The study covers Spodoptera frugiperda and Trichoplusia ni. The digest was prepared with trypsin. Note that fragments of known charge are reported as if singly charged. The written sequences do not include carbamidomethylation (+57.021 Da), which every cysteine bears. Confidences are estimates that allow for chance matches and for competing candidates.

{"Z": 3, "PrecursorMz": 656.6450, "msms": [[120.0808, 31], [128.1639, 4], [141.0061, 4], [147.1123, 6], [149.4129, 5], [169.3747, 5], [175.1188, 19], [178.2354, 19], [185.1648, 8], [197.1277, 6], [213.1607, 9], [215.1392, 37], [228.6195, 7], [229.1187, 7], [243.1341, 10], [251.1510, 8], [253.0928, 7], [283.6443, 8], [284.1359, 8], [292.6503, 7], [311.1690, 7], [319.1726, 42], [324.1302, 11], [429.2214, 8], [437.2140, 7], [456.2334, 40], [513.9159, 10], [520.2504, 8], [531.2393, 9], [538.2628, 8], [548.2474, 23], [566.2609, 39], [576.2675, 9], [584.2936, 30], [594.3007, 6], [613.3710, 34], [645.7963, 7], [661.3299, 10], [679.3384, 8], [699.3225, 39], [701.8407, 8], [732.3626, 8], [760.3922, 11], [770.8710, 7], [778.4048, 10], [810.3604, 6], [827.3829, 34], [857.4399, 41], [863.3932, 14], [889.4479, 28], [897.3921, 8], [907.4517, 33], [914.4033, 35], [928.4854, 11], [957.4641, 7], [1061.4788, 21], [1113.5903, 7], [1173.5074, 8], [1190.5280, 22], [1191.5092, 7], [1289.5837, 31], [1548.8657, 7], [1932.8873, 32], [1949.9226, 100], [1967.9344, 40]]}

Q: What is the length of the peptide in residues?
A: Number of residues: 17.

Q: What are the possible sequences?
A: ELAN[Deamidated]HIVEFSQDQHGSR
ID confidence: highly likely
Competing matches: none found

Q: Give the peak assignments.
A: y1 = 175.12, y3 = 319.17, y4 = 456.23, y4++ = 228.62, y5 = 584.29, y5++ = 292.65, y6 = 699.32, y7 = 827.38, y8 = 914.40, y9 = 1061.48, y9++ = 531.24, y10 = 1190.53, y11 = 1289.58, y12++ = 701.84, y15++ = 863.39, b2 = 243.13, b5 = 566.26, b6 = 679.34, b7 = 778.40, b8 = 907.45, b16++ = 897.39, y5-H2O++ = 283.64, y5-NH3++ = 284.14, y7-NH3 = 810.36, y10-NH3 = 1173.51, b5-H2O = 548.25, b6-H2O = 661.33, b7-H2O = 760.39, b8-H2O = 889.45, a2 = 215.14, a5 = 538.26, parent = 1967.93, int(IV-CO) = 185.16, int(IV) = 213.16, int(VE) = 229.12, int(HI) = 251.15, int(N[Deamidated]H) = 253.09, int(AN[Deamidated]H) = 324.13, int(LAN[Deamidated]H) = 437.21, imm F = 120.08

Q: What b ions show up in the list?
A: b2, b5, b6, b7, b8 and b16.

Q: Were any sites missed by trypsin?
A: No site was missed.

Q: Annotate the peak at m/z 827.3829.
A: m/z 827.3829 represents y7, namely the last 7 residues (QDQHGSR), charge 1+.

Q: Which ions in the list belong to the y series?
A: y1, y3, y4, y5, y6, y7, y8, y9, y10, y11, y12 and y15.